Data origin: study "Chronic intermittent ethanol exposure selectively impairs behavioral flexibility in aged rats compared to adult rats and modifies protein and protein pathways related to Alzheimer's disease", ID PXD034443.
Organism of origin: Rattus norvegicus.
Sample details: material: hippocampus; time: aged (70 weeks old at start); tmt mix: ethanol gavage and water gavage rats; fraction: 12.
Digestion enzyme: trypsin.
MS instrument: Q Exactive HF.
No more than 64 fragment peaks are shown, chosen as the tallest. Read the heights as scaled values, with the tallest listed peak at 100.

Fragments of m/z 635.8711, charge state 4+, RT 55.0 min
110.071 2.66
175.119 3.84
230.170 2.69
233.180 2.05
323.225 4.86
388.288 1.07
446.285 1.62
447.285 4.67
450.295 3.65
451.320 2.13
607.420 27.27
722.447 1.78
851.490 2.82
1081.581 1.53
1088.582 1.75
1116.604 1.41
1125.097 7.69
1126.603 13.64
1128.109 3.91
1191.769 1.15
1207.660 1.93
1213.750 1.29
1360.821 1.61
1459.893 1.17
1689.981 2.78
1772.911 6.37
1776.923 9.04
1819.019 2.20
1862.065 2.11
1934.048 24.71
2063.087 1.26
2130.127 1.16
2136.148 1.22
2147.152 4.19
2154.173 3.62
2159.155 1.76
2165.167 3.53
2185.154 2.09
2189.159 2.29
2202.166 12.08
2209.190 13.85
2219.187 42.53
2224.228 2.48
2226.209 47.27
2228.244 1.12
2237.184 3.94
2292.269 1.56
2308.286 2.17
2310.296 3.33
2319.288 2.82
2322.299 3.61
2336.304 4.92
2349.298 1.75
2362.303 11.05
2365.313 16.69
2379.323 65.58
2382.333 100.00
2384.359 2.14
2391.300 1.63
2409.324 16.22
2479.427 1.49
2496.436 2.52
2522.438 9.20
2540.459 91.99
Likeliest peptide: not identified